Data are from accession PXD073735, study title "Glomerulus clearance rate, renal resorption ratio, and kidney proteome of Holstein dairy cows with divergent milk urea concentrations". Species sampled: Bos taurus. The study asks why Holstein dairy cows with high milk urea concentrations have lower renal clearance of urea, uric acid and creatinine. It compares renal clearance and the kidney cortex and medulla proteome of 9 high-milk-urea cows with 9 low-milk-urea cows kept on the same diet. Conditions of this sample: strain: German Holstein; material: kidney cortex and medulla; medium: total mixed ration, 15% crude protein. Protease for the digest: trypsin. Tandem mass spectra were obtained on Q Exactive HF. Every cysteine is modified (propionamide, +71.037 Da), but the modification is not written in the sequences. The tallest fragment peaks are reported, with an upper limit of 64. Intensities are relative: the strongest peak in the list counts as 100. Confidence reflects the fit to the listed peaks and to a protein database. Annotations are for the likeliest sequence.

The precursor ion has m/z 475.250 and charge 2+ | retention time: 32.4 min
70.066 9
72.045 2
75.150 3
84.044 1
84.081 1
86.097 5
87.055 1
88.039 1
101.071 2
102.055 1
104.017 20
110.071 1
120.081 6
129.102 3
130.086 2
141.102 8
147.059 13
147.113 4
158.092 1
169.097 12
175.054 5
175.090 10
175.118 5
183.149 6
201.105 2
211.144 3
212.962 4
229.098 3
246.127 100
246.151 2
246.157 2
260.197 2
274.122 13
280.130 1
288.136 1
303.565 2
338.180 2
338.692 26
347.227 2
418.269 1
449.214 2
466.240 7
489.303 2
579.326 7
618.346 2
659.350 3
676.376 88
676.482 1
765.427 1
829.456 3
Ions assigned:
y1	175.118
y2	338.180
y3	466.240
y4	579.326
y5	676.376
y5++	338.692
b2	274.122
y1-NH3	158.092
y3-NH3	449.214
y5-NH3	659.350
a1	147.059
a2	246.127
PL-CO internal	183.149
PL internal	211.144
Imm-P	70.066
Imm-Q-NH3	84.044
Imm-L/I	86.097
Imm-Q	101.071
Possible peptides:
#1 CVPLQYR	very strong, 99%
PTMs: only the fixed ones
Formula: C42H68N12O11S
Monoisotopic mass: 948.4851 Da
Bond coverage: 5 of 6
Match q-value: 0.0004
Protein: Low-density lipoprotein receptor-related protein 2 (LRP2, F1N6H1)
Location: 1038-1044
Stretches of unproven order: C1-V2